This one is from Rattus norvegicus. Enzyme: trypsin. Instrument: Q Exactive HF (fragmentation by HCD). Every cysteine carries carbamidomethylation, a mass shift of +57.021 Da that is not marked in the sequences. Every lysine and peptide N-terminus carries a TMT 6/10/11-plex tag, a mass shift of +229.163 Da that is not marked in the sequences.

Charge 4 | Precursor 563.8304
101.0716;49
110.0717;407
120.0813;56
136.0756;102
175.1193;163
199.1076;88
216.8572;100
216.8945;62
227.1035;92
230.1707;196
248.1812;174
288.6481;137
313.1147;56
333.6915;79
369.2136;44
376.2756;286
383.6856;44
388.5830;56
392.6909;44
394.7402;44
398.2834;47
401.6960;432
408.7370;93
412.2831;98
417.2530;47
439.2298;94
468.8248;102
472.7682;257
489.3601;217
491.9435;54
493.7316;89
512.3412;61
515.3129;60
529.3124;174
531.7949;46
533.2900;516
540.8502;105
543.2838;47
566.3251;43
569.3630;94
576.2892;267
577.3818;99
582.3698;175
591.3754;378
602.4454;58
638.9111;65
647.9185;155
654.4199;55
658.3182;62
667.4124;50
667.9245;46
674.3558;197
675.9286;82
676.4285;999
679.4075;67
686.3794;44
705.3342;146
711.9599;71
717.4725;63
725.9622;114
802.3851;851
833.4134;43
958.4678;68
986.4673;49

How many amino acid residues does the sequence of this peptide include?
16 residues in total.

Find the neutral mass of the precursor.
Evaluating 4 × (m/z − 1.00728) gives 2251.292 Da.

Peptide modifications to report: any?
Modifications to report: none.

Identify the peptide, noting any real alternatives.
KHVLSGTLGVPEHTYR (very high)

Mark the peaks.
175.1193 (y1 +R), 439.2298 (y3 +TY), 576.2892 (y4 +H), 288.6481 (y4++), 705.3342 (y5 +E), 802.3851 (y6 +P), 401.6960 (y6++), 958.4678 (y8 +GV), 412.2831 (b3++ +KHV), 468.8248 (b4++ +L), 512.3412 (b5++ +S), 540.8502 (b6++ +G), 591.3754 (b7++ +T), 647.9185 (b8++ +L), 676.4285 (b9++ +G), 725.9622 (b10++ +V), 392.6909 (y6-H2O++), 582.3698 (b7-H2O++), 638.9111 (b8-H2O++), 199.1076 (int. PE-CO), 227.1035 (int. PE), 110.0717 (Imm-H), 136.0756 (Imm-Y), 230.1707 (cleaved tag)

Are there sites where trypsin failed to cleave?
1: after K1.